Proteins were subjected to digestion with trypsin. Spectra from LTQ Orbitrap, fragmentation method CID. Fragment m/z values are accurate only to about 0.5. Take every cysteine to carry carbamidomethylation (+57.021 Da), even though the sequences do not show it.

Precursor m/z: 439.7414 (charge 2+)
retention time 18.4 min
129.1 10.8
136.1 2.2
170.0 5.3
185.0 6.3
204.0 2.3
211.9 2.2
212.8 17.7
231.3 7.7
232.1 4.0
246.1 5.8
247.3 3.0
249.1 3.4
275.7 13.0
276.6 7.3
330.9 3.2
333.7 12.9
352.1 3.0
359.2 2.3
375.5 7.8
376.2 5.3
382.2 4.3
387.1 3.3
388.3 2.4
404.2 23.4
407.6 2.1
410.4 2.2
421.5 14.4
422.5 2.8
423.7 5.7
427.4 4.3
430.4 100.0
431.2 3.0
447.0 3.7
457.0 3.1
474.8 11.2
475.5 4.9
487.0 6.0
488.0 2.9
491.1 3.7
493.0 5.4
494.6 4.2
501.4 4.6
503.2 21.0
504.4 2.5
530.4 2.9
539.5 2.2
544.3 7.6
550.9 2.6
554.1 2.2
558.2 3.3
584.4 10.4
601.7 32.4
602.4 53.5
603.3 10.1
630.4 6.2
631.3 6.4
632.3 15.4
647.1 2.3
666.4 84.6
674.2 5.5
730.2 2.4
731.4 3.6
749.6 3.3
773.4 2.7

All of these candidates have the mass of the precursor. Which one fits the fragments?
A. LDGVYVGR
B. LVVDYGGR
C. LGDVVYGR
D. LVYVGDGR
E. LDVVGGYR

LVYVGDGR (D). In terms of matched b and y ions, the counts are 5 for A, 6 for B, 4 for C, 9 for D and 3 for E.

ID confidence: 95%
Peaks accounted for: Imm-Y 136.1 | a2 185.0 | y6^2 333.7 | b3 376.2 | y4-NH3 387.1 | y4 404.2 | p-H2O^2 430.4 | y5 503.2 | y6 666.4